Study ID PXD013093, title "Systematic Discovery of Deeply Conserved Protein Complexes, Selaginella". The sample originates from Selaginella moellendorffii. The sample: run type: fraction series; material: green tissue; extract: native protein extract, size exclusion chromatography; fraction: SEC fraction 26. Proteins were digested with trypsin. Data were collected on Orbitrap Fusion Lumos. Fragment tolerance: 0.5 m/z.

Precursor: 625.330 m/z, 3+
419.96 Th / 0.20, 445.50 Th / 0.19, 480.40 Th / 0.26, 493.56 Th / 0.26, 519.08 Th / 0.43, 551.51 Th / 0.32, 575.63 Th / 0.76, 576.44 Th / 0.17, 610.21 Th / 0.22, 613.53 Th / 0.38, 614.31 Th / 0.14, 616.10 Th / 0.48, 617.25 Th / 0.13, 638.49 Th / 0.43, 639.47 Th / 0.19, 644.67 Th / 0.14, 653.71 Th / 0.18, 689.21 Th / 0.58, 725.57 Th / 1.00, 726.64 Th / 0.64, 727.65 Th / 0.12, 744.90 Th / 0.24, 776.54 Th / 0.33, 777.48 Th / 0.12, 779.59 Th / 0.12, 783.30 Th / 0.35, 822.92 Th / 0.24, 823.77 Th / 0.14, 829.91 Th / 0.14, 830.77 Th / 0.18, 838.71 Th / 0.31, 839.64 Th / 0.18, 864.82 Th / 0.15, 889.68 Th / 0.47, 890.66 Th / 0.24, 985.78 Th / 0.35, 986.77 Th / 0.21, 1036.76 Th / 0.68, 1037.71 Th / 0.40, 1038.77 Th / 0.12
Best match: SQGVEQFLFISSAGIYK - 99%
Mods: none
Chemical formula: C87H132N20O26
Calculated monoisotopic mass: 1872.9622 Da
Share of listed intensity explained: 72%
Bond coverage: 9 of 16
What each peak is:
419.96 Th / 0.20 <y8(2+)>, 445.50 Th / 0.19 <b8(2+)>, 480.40 Th / 0.26 <y4>, 493.56 Th / 0.26 <y9(2+)>, 519.08 Th / 0.43 <b9(2+)>, 551.51 Th / 0.32 <y5>, 575.63 Th / 0.76 <b10(2+)>, 576.44 Th / 0.17 <none>, 610.21 Th / 0.22 <b11-H2O(2+)>, 613.53 Th / 0.38 <none>, 614.31 Th / 0.14 <none>, 616.10 Th / 0.48 <none>, 617.25 Th / 0.13 <none>, 638.49 Th / 0.43 <y6>, 639.47 Th / 0.19 <y6 13C>, 644.67 Th / 0.14 <none>, 653.71 Th / 0.18 <b12-H2O(2+)>, 689.21 Th / 0.58 <b13-H2O(2+)>, 725.57 Th / 1.00 <y7>, 726.64 Th / 0.64 <none>, 727.65 Th / 0.12 <none>, 744.90 Th / 0.24 <none>, 776.54 Th / 0.33 <b7>, 777.48 Th / 0.12 <b7 13C>, 779.59 Th / 0.12 <none>, 783.30 Th / 0.35 <b15(2+)>, 822.92 Th / 0.24 <none>, 823.77 Th / 0.14 <none>, 829.91 Th / 0.14 <none>, 830.77 Th / 0.18 <none>, 838.71 Th / 0.31 <y8>, 839.64 Th / 0.18 <y8 13C>, 864.82 Th / 0.15 <b16(2+)>, 889.68 Th / 0.47 <b8>, 890.66 Th / 0.24 <b8 13C>, 985.78 Th / 0.35 <y9>, 986.77 Th / 0.21 <y9 13C>, 1036.76 Th / 0.68 <b9>, 1037.71 Th / 0.40 <b9 13C>, 1038.77 Th / 0.12 <none>